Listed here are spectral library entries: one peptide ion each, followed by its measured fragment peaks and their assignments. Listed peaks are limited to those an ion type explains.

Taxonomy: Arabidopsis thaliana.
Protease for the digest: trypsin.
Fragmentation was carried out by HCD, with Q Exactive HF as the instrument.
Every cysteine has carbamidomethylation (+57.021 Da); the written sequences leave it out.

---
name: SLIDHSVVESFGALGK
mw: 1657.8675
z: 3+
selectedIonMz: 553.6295
mz: [102.055,110.071,120.081,129.102,130.087,147.113,159.113,173.128,186.125,201.123,204.135,276.136,317.219,363.167,366.178,388.255,389.217,445.277,592.345,635.318,653.322,679.378,720.880,728.384,734.385,752.391,808.418,851.459,1049.528]
relInt: [150,184,999,186,88,120,21,611,25,715,214,32,123,25,35,87,27,211,121,40,31,216,34,28,102,140,140,41,28]
annotation: ["imm(E)","imm(H)","imm(F)","y1-H2O","y1-NH3","y1","y3^2","a2","y2-H2O","b2","y2","int(FGA)","y3","int(SFGA)","int(IDH)","y4","int(FGAL)","y5","y6","b6-H2O","b6","y7","y14-H2O^2","b14^2","b7-H2O","b7","y8","b8","b10-H2O"]
Conf.: 0.99

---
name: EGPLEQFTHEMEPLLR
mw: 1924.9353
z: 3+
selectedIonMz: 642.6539
mz: [102.055,110.072,120.081,169.061,175.119,183.149,187.072,211.145,258.108,266.113,340.187,379.201,498.341,512.766,563.285,580.635,627.382,691.848,692.343,756.371,758.422,765.372,821.921,822.415,887.466,1024.526]
relInt: [88,336,443,48,206,277,44,53,47,999,156,80,395,65,64,77,165,85,326,197,256,298,48,84,208,90]
annotation: ["a1","imm(H)","imm(F)","b2-H2O","y1","int(PL-CO)","b2","int(PL)","int(EQ)","b3-H2O","int(PLE)","b4-H2O","y4","y8^2","y9^2","y14^3","y5","y11-H2O^2","y11-NH3^2","y12-H2O^2","y6","y12^2","y13^2","y13^2 13C","y7","y8"]
Conf.: 0.99

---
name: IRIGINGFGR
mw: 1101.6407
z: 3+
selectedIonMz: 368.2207
mz: [112.087,120.081,158.092,175.119,190.109,215.114,232.140,253.167,270.192,379.208,383.277,412.303,436.230,440.298,486.776,525.386,533.247,550.275,553.384]
relInt: [43,395,69,168,34,143,837,337,228,214,55,58,590,999,78,324,622,409,342]
annotation: ["imm(R-NH3)","imm(F)","y1-NH3","y1","y3^2","y2-NH3","y2","b2-NH3","b2","y3","b3","a4","y4","b4","y9-NH3^2","a5","y5-NH3","y5","b5"]
Conf.: 0.99